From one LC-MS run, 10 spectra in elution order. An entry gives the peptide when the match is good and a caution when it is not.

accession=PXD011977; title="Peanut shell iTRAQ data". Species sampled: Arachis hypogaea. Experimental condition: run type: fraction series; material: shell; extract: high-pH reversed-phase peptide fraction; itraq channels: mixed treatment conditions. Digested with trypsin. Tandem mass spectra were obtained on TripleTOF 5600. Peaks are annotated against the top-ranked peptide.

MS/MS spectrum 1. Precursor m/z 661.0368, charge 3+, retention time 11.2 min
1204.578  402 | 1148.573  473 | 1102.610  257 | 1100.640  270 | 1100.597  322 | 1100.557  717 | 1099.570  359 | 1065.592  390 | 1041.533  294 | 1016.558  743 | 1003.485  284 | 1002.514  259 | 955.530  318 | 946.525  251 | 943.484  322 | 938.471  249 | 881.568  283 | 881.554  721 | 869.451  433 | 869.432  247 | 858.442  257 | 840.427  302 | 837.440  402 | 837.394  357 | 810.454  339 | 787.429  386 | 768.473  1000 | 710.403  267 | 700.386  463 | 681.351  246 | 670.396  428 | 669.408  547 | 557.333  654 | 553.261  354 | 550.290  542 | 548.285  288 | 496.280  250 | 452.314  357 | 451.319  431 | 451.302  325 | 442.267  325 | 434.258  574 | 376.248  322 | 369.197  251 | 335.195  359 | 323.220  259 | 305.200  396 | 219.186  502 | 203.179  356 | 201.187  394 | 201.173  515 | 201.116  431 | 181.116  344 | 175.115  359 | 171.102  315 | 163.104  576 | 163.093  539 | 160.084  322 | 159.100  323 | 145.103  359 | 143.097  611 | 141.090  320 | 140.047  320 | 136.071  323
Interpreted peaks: b1 at 442.27 | y12²⁺ at 550.29 | b4 at 669.41 | y7 at 700.39 | b5 at 768.47 | y8 at 787.43 | y9-H2O at 840.43 | y9 at 858.44 | b6 at 881.55 | y11 at 1002.51 | y12 at 1099.57
Suggested sequence: [+304.2054]-HGVAVIPGSASGSPGNLR with an M+1 precursor, probability 0.75; alternatively none of these, probability 0.25
Neutral mass: 1980.089 Da (M+1 peak)

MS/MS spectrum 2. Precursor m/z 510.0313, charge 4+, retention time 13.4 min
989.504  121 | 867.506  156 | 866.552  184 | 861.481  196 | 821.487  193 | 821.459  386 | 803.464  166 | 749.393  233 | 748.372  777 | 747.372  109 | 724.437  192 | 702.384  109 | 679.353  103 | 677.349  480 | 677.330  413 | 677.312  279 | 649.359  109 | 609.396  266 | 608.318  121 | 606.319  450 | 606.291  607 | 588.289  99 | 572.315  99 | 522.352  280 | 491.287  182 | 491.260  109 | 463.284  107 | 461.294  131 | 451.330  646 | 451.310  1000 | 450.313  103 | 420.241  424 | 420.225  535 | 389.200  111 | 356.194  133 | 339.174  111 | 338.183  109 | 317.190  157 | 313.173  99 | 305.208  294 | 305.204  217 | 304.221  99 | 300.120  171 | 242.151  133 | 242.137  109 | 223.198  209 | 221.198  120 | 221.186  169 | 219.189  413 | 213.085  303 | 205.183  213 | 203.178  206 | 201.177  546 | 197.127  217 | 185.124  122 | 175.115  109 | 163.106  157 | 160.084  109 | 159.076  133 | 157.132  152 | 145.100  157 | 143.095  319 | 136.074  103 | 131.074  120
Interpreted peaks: int. PDS at 300.12 | tag ion at 305.21 | b1 at 420.24 | y1 at 451.31 | a2 at 463.28 | y2 at 522.35 | b3-H2O at 588.29 | b3 at 606.29 | y3 at 609.40 | b4 at 677.35 | b5 at 748.37 | y5-H2O at 803.46 | y5 at 821.46 | b7 at 989.50
Suggested sequence: [+304.2054]-DAN[+0.9840]AALQINPDSAK[+304.2054], probability 0.98
Modifications: an iTRAQ 8-plex tag on the N-terminus, deamidation on N3 and an iTRAQ 8-plex tag on K14; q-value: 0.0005; Neutral mass: 2036.096 Da; Order not shown by the fragments: A2-N3, L6-Q7, I8-N9, P10-D11

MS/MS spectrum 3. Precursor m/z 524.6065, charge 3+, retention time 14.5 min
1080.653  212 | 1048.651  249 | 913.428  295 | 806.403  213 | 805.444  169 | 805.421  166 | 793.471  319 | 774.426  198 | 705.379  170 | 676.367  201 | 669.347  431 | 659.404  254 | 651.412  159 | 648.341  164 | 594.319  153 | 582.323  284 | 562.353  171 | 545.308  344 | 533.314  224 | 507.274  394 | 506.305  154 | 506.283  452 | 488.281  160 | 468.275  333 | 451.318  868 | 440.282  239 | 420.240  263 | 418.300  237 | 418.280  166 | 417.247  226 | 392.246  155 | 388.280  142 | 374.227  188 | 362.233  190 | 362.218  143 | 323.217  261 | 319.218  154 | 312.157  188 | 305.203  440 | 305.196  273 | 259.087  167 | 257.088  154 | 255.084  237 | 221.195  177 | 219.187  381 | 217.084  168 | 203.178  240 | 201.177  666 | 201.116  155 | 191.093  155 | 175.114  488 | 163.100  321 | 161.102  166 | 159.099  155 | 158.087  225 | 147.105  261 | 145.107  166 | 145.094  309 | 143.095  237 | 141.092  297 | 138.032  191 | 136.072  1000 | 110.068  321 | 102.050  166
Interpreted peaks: y3 at 417.25 | a1 at 440.28 | b1 at 468.28 | y4 at 545.31 | b3 at 582.32 | b6 at 913.43
Suggested sequence: [+304.2054]-YGGDTDLQLER with an M+1 precursor, probability 0.40; alternatively none of these, probability 0.60
Neutral mass: 1570.798 Da (M+1 peak)

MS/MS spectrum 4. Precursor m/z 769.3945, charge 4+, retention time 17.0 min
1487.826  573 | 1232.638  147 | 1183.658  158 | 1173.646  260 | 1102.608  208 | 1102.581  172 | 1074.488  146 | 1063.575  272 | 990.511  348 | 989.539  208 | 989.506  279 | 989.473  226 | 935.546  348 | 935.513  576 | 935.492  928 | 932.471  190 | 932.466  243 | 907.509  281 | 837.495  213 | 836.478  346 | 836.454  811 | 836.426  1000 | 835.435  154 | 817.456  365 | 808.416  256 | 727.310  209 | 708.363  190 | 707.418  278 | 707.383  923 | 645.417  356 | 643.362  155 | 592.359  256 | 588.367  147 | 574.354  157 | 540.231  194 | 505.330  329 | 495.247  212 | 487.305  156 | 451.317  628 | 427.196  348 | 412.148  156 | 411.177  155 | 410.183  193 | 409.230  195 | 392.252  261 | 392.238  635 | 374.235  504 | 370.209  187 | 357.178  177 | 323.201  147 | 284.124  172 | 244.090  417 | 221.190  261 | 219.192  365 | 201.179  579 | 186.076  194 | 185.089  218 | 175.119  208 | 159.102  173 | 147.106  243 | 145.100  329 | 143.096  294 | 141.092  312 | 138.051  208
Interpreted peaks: int. GAD at 244.09 | y3²⁺ at 323.20 | int. DQL at 357.18 | b1 at 392.24 | y5²⁺ at 409.23 | y1 at 451.32 | b2 at 505.33 | b3-H2O at 574.35 | y2 at 588.37 | b3 at 592.36 | y10²⁺ at 643.36 | b4 at 707.38 | y5 at 817.46 | b5 at 836.43 | b6 at 935.49
Suggested sequence: [+304.2054]-SISDEVPSNQGGADQLAIGNGN[+0.9840]GHK[+304.2054], probability 0.80; alternatively [+304.2054]-SISDEVPSNQGGADQLAIGN[+0.9840]GNGHK[+304.2054], probability 0.05; alternatively none of these, probability 0.15
Neutral mass: 3073.549 Da

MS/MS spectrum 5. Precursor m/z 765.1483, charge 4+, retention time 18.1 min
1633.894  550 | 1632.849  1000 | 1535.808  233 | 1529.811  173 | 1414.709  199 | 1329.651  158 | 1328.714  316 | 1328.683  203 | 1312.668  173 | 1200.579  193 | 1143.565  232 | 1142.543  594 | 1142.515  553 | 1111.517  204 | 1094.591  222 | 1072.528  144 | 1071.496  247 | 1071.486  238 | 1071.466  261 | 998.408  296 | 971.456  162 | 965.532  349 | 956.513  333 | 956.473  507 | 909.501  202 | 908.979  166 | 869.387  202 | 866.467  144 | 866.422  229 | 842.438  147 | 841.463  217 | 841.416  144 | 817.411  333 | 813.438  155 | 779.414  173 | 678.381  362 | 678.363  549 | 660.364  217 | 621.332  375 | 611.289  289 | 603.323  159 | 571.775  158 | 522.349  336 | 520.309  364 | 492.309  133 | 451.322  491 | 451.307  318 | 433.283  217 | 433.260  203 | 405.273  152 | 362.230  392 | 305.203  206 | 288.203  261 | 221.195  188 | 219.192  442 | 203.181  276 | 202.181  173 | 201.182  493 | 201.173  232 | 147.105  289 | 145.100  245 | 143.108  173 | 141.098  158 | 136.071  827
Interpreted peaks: b1 at 362.23 | a2 at 405.27 | y1 at 451.32 | a3 at 492.31 | b3 at 520.31 | y2 at 522.35 | b5-H2O at 660.36 | b5 at 678.38 | y15²⁺ at 908.98 | b7 at 956.47 | b8 at 1071.49 | b9 at 1142.52 | y12 at 1535.81 | y13 at 1632.85
Suggested sequence: [+304.2054]-GASTGYDN[+0.9840]AVALPAGGRGDEEELAK[+304.2054], probability 0.90
Modifications: an iTRAQ 8-plex tag on the N-terminus, deamidation on N8 and an iTRAQ 8-plex tag on K25; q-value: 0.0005; Neutral mass: 3056.564 Da; Order not shown by the fragments: A2-S3, T4-G5, Y6-D7, A11-L12, A14-L23

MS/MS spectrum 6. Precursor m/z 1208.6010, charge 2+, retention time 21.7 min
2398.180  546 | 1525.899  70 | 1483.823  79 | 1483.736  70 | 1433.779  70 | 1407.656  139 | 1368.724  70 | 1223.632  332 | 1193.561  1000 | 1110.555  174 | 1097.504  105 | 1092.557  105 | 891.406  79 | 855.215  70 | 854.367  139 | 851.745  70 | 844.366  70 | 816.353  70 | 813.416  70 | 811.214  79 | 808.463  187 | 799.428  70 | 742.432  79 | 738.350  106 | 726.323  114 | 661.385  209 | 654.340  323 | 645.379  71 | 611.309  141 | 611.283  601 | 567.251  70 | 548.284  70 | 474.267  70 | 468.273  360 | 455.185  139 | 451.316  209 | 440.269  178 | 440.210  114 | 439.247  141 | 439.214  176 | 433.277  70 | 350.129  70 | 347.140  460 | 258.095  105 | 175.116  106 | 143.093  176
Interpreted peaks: y1 at 175.12 | b1 at 468.27 | y5 at 611.28 | b3 at 654.34 | y6 at 726.32 | y7 at 854.37 | b8 at 1110.56 | y10 at 1193.56 | b9 at 1223.63 | y12 at 1407.66 | b11 at 1433.78
Suggested sequence: [+304.2054]-YGEGPSNTLPLEQN[+0.9840]GDYTR, probability 0.99
Modifications: an iTRAQ 8-plex tag on the N-terminus and deamidation on N14; Neutral mass: 2415.187 Da; Order not shown by the fragments: G2-E3, G4-N7, P10-L11, G15-T18

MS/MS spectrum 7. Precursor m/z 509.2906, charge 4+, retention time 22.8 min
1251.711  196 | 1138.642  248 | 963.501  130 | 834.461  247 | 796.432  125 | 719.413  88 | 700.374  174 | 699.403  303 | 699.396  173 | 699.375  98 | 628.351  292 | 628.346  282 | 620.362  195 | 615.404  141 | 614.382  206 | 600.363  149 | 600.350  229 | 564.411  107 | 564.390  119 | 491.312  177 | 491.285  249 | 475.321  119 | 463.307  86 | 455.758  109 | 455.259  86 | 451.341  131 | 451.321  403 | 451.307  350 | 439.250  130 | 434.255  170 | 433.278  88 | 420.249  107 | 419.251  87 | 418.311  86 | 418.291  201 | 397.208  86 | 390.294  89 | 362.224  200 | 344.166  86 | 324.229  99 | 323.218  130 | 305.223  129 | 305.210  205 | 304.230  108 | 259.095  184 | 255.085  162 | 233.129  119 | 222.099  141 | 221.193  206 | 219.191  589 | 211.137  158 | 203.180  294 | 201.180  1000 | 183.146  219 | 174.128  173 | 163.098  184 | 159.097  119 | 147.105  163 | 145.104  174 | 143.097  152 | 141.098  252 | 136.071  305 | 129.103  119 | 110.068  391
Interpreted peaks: tag ion at 305.21 | y1 at 451.32 | b5²⁺ at 455.26 | b1 at 491.29 | a2 at 600.35 | y2 at 614.38 | b2 at 628.35 | b3 at 699.40 | b4 at 796.43
Suggested sequence: [+304.2054]-WHAPLIDN[+0.9840]PAYK[+304.2054], probability 0.45; alternatively [+304.2054]-WHAPLIDNPAYK[+304.2054] with an M+1 precursor, probability 0.30; alternatively none of these, probability 0.25
Neutral mass: 2033.133 Da

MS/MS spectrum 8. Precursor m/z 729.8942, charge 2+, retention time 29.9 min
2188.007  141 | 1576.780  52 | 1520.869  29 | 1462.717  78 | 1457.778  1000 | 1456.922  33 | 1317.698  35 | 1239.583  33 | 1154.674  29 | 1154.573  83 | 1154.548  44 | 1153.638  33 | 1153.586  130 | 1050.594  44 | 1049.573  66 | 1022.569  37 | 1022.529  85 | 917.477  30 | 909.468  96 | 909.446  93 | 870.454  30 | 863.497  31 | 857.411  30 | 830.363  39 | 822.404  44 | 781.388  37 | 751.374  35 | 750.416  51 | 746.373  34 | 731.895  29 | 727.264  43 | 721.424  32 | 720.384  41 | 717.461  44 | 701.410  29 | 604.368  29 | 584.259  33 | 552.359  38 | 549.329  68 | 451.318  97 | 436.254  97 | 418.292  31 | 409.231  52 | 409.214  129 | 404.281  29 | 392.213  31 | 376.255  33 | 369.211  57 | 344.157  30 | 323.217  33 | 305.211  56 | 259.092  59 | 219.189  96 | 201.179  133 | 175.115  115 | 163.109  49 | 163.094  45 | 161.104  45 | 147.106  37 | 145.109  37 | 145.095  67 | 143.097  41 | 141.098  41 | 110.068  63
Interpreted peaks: tag ion at 305.21 | b1 at 436.25 | prec-H2O²⁺ at 720.38 | b4 at 750.42 | y7 at 822.40 | b5 at 863.50 | y8 at 909.45 | y9 at 1022.53 | b7 at 1049.57 | prec at 1457.78
Suggested sequence: [+304.2054]-MISNIADYAR with an M+1 precursor, probability 0.95
Modifications: an iTRAQ 8-plex tag on the N-terminus; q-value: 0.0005; Neutral mass: 1457.774 Da (M+1 peak); Order not shown by the fragments: A6-D7, Y8-R10

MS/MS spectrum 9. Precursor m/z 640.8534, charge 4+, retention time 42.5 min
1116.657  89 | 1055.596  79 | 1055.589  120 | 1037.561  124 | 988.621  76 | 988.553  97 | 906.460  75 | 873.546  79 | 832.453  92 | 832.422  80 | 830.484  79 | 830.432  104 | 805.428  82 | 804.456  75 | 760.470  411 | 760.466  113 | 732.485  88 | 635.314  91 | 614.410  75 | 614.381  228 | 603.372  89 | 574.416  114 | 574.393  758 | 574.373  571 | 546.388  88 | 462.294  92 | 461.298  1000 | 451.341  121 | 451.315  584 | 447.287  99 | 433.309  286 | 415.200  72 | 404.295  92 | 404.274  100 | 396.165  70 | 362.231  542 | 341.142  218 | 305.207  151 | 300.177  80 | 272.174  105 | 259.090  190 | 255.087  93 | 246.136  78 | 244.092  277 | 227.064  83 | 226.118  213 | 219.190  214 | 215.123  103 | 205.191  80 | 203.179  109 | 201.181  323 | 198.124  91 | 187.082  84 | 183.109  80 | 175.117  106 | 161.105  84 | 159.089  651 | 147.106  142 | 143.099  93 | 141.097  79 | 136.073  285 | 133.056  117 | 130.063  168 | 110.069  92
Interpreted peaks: imm(Y) at 136.07 | int. PQD at 341.14 | b1 at 362.23 | int. WLD at 415.20 | a2 at 433.31 | y1 at 451.32 | b2 at 461.30 | a3 at 546.39 | b3 at 574.39 | y2 at 614.38 | b4 at 760.47 | b5 at 873.55 | y6-H2O at 1037.56 | y6 at 1055.59 | b7 at 1116.66
Suggested sequence: [+304.2054]-GVIWLDQVSAMPQDTYK[+304.2054] with an M+1 precursor, probability 0.95
Modifications: an iTRAQ 8-plex tag on the N-terminus and an iTRAQ 8-plex tag on K17; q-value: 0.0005; Neutral mass: 2559.384 Da (M+1 peak); Order not shown by the fragments: D6-Q7, V8-M11, P12-T15

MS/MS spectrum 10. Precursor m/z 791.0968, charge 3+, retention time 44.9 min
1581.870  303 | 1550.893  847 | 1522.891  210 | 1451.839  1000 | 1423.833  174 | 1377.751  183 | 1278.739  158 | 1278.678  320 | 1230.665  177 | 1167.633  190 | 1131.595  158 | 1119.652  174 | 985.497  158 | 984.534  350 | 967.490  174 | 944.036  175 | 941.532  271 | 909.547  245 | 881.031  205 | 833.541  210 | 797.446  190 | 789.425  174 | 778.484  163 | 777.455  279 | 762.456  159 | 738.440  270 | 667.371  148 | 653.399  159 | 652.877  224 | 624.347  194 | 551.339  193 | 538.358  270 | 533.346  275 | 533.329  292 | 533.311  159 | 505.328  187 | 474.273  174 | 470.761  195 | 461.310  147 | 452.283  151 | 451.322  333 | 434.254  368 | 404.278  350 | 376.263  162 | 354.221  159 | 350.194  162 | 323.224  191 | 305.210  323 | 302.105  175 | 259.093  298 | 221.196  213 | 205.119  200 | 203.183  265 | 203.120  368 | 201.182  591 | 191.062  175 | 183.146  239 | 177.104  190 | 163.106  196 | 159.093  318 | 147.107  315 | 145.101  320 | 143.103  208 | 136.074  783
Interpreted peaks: imm(Y) at 136.07 | b1 at 434.25 | y1 at 451.32 | a2 at 505.33 | b2 at 533.33 | y2 at 538.36 | y4 at 738.44 | b4 at 777.46 | b8 at 1167.63
Suggested sequence: [+304.2054]-EVPFYVAGMGLYAESK[+304.2054] with an M+2 precursor, probability 0.80; alternatively none of these, probability 0.20
Neutral mass: 2370.269 Da (M+2 peak)